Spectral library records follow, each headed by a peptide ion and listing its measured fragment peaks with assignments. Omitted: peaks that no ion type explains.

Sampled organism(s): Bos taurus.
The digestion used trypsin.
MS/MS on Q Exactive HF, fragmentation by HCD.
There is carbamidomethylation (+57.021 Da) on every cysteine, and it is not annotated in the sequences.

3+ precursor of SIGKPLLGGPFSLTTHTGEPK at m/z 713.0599
110.071 ... 20 "H immonium"
120.081 ... 70 "F immonium"
129.102 ... 100 "y1-H2O+"
130.086 ... 26 "y1-NH3+"
147.113 ... 87 "y1+"
173.128 ... 74 "a2+"
201.123 ... 20 "b2+"
244.165 ... 72 "y2+"
668.330 ... 15 "y6+"
769.383 ... 18 "y7+"
823.505 ... 23 "b9+"
870.432 ... 32 "y8+"
874.469 ... 14 "b18-NH3++"
876.472 ... 37 "y17++"
983.506 ... 19 "y9+"
1070.542 ... 22 "y10+"
1428.714 ... 19 "y14+"
Posterior probability: 0.99